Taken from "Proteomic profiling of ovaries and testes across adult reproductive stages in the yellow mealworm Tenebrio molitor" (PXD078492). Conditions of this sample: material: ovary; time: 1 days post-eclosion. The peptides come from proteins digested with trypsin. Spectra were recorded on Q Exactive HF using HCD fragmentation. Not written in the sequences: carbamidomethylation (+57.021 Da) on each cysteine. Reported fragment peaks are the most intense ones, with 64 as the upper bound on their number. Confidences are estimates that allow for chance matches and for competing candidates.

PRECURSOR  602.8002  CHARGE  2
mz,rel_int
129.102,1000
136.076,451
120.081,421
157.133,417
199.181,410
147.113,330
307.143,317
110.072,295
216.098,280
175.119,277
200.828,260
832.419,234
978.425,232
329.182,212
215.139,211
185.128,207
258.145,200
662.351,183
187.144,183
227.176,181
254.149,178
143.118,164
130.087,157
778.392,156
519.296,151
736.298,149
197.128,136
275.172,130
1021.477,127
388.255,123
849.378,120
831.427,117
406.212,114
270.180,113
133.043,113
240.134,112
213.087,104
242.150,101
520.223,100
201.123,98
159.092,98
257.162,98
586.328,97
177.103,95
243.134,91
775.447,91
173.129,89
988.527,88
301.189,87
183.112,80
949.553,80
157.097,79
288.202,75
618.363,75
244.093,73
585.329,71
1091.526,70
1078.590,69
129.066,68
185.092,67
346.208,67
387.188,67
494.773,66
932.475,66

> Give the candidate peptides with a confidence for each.
1) LLEITDDEEK, high, 99%

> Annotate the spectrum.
{"y1+": 147.113, "y4+": 520.223, "y6+": 736.298, "y7+": 849.378, "y8+": 978.425, "y9+": 1091.526, "b2+": 227.176, "y1-H2O+": 129.102, "y1-NH3+": 130.087, "y2-H2O+": 258.145, "y3-H2O+": 387.188, "a2+": 199.181}

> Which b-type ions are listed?
b2.

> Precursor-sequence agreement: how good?
The expected m/z is 602.8008, making the error -1.0 ppm.

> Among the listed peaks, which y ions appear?
y1, y4, y6, y7, y8 and y9.